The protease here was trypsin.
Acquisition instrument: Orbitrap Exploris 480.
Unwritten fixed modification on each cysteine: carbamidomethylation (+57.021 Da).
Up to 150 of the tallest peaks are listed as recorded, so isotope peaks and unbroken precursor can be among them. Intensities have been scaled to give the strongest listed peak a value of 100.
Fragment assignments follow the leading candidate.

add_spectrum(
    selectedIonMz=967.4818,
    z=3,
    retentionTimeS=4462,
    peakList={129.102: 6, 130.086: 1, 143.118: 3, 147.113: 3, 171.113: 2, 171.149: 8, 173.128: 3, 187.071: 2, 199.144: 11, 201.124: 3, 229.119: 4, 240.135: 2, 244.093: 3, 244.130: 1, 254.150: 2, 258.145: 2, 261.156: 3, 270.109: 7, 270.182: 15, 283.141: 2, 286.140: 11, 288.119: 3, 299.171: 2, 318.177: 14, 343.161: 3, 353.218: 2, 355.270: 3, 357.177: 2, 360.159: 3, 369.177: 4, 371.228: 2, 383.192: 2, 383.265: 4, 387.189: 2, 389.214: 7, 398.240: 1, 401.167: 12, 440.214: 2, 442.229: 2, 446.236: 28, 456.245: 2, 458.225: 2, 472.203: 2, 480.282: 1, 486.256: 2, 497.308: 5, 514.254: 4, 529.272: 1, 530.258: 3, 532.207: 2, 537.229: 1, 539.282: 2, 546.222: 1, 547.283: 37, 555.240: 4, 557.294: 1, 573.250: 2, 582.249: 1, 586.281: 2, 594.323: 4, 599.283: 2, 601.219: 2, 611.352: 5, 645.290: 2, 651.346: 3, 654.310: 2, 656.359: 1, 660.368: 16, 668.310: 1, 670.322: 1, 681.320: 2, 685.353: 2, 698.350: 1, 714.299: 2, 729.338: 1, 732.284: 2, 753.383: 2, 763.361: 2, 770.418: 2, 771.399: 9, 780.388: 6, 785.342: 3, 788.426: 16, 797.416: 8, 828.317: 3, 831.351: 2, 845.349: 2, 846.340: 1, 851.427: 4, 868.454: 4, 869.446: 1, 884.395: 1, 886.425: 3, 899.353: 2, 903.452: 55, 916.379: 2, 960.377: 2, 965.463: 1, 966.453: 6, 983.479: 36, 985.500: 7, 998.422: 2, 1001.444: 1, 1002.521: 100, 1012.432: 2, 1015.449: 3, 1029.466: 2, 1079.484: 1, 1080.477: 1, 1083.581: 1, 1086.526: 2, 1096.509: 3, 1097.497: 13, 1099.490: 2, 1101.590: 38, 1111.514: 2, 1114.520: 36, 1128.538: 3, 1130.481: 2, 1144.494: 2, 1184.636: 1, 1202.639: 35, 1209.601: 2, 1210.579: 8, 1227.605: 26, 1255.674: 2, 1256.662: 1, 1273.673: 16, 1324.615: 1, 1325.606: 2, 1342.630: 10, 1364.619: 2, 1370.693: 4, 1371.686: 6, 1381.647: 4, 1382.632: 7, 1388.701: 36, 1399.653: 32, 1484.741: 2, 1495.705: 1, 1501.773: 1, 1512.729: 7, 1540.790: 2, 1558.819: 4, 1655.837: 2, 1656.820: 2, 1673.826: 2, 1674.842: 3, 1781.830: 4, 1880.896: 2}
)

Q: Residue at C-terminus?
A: Lysine, i.e. K.

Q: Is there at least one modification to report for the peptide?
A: None.

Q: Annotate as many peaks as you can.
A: 129.102 -> y1-H2O; 130.086 -> y1-NH3; 143.118 -> VA-CO internal; 147.113 -> y1; 171.113 -> VA internal; 171.149 -> a2; 173.128 -> TV-CO internal; 187.071 -> GE internal; 199.144 -> b2; 201.124 -> TV internal; 229.119 -> ID internal; 244.093 -> DQ internal; 244.130 -> y2-NH3; 261.156 -> y2; 270.109 -> DAT-H2O internal; 270.182 -> b3; 286.140 -> IDG internal; 288.119 -> DAT internal; 299.171 -> ALN internal; 318.177 -> y3; 343.161 -> VDQ internal; 355.270 -> a4; 357.177 -> DQI internal; 360.159 -> DMI internal; 371.228 -> ATVV internal; 383.265 -> b4; 387.189 -> DATV internal; 389.214 -> y4; 398.240 -> VALN internal; 401.167 -> DGID internal; 442.229 -> VVDQ internal; 446.236 -> y5; 456.245 -> VDQI internal; 458.225 -> DQIT internal; 480.282 -> b5-NH3; 497.308 -> b5; 529.272 -> y6-H2O; 530.258 -> y6-NH3; 547.283 -> y6; 594.323 -> b6-NH3; 611.352 -> b6; 651.346 -> b7-NH3; 660.368 -> y7; 770.418 -> y8-H2O; 771.399 -> y8-NH3; 780.388 -> b8-NH3; 788.426 -> y8; 797.416 -> b8; 851.427 -> b9-NH3; 868.454 -> b9; 886.425 -> y9-NH3; 903.452 -> y9; 965.463 -> b10-H2O; 983.479 -> b10; 985.500 -> y10-NH3; 1002.521 -> y10; 1083.581 -> y11-H2O; 1086.526 -> a11; 1096.509 -> b11-H2O; 1097.497 -> b11-NH3; 1101.590 -> y11; 1114.520 -> b11; 1184.636 -> y12-H2O; 1202.639 -> y12; 1209.601 -> b12-H2O; 1210.579 -> b12-NH3; 1227.605 -> b12; 1255.674 -> y13-H2O; 1273.673 -> y13; 1324.615 -> b13-H2O; 1325.606 -> b13-NH3; 1342.630 -> b13; 1370.693 -> y14-H2O; 1371.686 -> y14-NH3; 1381.647 -> b14-H2O; 1382.632 -> b14-NH3; 1388.701 -> y14; 1399.653 -> b14; 1484.741 -> a15; 1495.705 -> b15-NH3; 1501.773 -> y15; 1512.729 -> b15; 1540.790 -> y16-H2O; 1558.819 -> y16; 1655.837 -> y17-H2O; 1656.820 -> y17-NH3; 1673.826 -> y17; 1674.842 -> y17 isotope; 1781.830 -> b18-H2O; 1880.896 -> b19-H2O

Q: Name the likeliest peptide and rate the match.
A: {"VVALNNGEADMIDGIDATVVDQITGAGNK": "very strong, 99%"}

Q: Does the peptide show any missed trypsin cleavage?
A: No site was missed.

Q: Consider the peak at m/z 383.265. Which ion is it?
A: For m/z 383.265, the assignment is b4: the first 4 residues (VVAL), charge 1+.

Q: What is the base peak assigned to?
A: m/z 1002.521 is assigned as y10, that is, the last 10 residues (VDQITGAGNK), charge 1+.